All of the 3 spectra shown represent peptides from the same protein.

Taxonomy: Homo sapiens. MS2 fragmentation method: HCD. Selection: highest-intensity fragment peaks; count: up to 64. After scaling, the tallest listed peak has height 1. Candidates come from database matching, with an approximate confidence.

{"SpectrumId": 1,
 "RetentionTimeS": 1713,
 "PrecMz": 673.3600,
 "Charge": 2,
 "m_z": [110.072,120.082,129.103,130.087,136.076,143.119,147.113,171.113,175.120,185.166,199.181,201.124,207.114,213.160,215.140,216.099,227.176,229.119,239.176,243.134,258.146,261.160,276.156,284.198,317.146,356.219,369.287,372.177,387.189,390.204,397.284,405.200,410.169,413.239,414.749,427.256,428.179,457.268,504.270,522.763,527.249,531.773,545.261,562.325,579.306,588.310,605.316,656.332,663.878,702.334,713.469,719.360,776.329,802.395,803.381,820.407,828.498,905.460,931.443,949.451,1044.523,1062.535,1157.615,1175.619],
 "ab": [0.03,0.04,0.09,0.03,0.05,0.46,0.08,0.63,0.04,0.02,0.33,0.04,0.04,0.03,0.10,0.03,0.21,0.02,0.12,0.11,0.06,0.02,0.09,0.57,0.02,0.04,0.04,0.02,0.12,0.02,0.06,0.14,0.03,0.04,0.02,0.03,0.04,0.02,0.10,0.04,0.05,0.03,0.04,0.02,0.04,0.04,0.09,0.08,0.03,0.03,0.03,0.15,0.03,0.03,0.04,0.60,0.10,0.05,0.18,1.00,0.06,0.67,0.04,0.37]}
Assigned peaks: 147.113 (y1 +K), 276.156 (y2 +E), 405.200 (y3 +E), 504.270 (y4 +V), 605.316 (y5 +T), 719.360 (y6 +N), 820.407 (y7 +T), 949.451 (y8 +E), 1062.535 (y9 +L), 531.773 (y9^2), 1175.619 (y10 +L), 588.310 (y10^2), 171.113 (b2 +AV), 284.198 (b3 +L), 397.284 (b4 +L), 129.103 (y1-18), 130.087 (y1-17), 258.146 (y2-18), 387.189 (y3-18), 702.334 (y6-17), 802.395 (y7-18), 803.381 (y7-17), 931.443 (y8-18), 1044.523 (y9-18), 522.763 (y9-18^2), 1157.615 (y10-18), 579.306 (y10-18^2), 143.119 (a2), 369.287 (a4), 185.166 (int. VL-28), 199.181 (int. LL-28), 201.124 (int. TV), 213.160 (int. VL), 215.140 (int. LE-28), 216.099 (int. TN), 227.176 (int. LL), 229.119 (int. VE), 243.134 (int. LE), 317.146 (int. TNT), 356.219 (int. LLE), 457.268 (int. LLET)
Plausible peptides:
1. AVLLETNTVEEK	0.90

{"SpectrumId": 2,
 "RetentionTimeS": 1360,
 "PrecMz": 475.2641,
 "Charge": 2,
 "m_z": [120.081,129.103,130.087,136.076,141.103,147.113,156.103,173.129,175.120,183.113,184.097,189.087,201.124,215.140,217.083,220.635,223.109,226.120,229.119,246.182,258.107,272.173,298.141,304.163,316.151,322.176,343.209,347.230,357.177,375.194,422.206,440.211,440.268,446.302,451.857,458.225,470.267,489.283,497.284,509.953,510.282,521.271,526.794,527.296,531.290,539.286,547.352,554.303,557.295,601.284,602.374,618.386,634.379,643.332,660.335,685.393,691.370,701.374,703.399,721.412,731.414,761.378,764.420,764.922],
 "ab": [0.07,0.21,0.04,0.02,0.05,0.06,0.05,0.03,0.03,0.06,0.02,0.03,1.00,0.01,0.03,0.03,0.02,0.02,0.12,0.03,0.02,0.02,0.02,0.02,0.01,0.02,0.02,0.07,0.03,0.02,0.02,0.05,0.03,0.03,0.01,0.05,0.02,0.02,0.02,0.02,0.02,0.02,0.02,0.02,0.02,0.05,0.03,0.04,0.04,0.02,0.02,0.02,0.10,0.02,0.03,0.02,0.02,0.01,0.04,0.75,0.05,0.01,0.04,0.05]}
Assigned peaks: 147.113 (y1 +K), 246.182 (y2 +V), 347.230 (y3 +T), 446.302 (y4 +V), 547.352 (y5 +T), 634.379 (y6 +S), 721.412 (y7 +S), 229.119 (b2 +N[Deamidated]I), 316.151 (b3 +S), 129.103 (y1-18), 130.087 (y1-17), 215.140 (y4-17^2), 703.399 (y7-18), 298.141 (b3-18), 201.124 (a2), 189.087 (int. ST)
Plausible peptides:
1. N[Deamidated]ISSTVTVK	0.99

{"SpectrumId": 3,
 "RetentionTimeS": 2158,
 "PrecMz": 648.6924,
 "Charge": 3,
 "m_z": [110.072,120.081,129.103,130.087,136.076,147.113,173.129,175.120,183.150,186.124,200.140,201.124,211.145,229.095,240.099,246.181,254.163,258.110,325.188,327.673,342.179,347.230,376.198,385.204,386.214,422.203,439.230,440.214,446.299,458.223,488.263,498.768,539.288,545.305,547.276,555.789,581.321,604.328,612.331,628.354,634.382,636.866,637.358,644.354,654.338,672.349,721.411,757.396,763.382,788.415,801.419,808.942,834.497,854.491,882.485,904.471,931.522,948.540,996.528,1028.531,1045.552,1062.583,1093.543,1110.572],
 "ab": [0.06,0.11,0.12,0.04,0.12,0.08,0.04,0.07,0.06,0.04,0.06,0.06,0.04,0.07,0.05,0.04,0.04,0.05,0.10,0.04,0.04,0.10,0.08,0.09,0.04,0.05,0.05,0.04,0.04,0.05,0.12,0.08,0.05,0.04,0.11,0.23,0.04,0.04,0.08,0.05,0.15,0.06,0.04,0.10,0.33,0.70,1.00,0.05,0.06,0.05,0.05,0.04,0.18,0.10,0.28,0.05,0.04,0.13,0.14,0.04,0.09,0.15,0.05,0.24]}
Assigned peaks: 147.113 (y1 +K), 246.181 (y2 +V), 347.230 (y3 +T), 446.299 (y4 +V), 634.382 (y6 +ST), 721.411 (y7 +S), 834.497 (y8 +I), 948.540 (y9 +N), 1062.583 (y10 +N), 636.866 (y12^2 +PL), 254.163 (b2 +RP), 488.263 (b4 +FS), 672.349 (b6 +PS), 385.204 (b7^2 +P), 882.485 (b8 +L), 996.528 (b9 +N), 498.768 (b9^2), 1110.572 (b10 +N), 555.789 (b10^2), 612.331 (b11^2 +I), 129.103 (y1-18), 130.087 (y1-17), 1045.552 (y10-17), 628.354 (y12-17^2), 654.338 (b6-18), 327.673 (b6-18^2), 376.198 (b7-18^2), 1093.543 (b10-17), 547.276 (b10-17^2), 644.354 (a6), 854.491 (a8), 173.129 (int. IS-28), 183.150 (int. PL-28), 201.124 (int. IS), 211.145 (int. PL), 229.095 (int. NN), 325.188 (int. PLN), 342.179 (int. LNN), 439.230 (int. PLNN), 120.081 (imm F)
Plausible peptides:
1. RPFSPSPLNNISSTVTVK	0.99

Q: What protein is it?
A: Telomere-associated protein RIF1 (RIF1, Q5UIP0).